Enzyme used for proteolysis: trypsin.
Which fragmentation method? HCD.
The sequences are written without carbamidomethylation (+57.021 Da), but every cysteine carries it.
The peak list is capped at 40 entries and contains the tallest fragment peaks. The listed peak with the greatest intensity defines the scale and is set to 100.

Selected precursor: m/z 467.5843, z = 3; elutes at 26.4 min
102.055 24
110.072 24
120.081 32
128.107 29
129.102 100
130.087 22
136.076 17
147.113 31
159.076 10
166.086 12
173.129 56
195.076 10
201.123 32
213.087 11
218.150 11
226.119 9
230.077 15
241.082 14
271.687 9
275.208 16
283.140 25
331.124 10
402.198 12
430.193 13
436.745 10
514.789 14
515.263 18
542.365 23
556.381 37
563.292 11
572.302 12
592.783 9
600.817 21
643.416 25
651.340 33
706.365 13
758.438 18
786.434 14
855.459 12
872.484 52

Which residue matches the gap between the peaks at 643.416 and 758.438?
The interval measures 115.022 and matches aspartate (D), residue mass 115.027.

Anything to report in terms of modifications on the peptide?
No, nothing to report.

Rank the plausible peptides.
VTGDGVNDSPALKK (almost certain, 99%)

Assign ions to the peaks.
y1-18 = 129.102; y1-17 = 130.087; y1 = 147.113; int. TG = 159.076; a2 = 173.129; b2 = 201.123; int. ND = 230.077; y2 = 275.208; int. TGDG = 331.124; a5 = 402.198; b5 = 430.193; y8^2+ = 436.745; y10^2+ = 514.789; y5 = 556.381; y11-18^2+ = 563.292; y11^2+ = 572.302; y12^2+ = 600.817; y6 = 643.416; y13^2+ = 651.340; y7 = 758.438; y8-17 = 855.459; y8 = 872.484